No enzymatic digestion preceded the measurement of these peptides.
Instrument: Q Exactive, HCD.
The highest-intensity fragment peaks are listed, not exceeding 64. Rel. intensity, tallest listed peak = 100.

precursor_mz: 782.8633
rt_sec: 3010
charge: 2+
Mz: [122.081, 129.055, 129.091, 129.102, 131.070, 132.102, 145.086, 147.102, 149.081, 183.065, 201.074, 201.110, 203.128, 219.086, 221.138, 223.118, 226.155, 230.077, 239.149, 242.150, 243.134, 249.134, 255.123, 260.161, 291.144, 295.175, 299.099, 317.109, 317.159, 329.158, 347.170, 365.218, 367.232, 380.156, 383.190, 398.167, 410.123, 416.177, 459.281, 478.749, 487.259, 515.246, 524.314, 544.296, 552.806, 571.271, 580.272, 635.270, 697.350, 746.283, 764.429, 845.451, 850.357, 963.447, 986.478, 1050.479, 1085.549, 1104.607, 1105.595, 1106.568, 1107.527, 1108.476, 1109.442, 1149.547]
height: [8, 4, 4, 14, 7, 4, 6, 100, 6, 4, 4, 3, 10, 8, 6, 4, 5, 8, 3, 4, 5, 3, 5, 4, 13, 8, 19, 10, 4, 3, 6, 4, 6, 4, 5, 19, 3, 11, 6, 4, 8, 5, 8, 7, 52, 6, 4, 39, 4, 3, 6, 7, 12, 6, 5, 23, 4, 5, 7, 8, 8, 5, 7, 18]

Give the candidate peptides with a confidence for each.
{"DNSVVSLSQPKM(ox)DE": 0.99}

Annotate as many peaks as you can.
635.27 [y5+], 1050.48 [y9+], 398.17 [b4-H2O+], 299.10 [b3-H2O+], 1149.55 [y10+], 850.36 [y7+], 416.18 [b4+], 317.11 [b3+], 230.08 [b2+], 963.45 [y8+], 571.27 [y5-CH4SO+], 986.48 [y9-CH4SO+], 515.25 [b5+], 1085.55 [y10-CH4SO+], 697.35 [b7-H2O+], 410.12 [y3+]

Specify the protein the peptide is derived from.
Transitional endoplasmic reticulum ATPase (VCP, P55072), residues 35 to 48.

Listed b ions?
b2, b3, b4 and b5.

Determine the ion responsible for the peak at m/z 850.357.
The peak at m/z 850.357 is assigned to y7+, which represents the last 7 residues (SQPKMDE), charge 1+.

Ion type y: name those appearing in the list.
y3, y5, y7, y8, y9 and y10.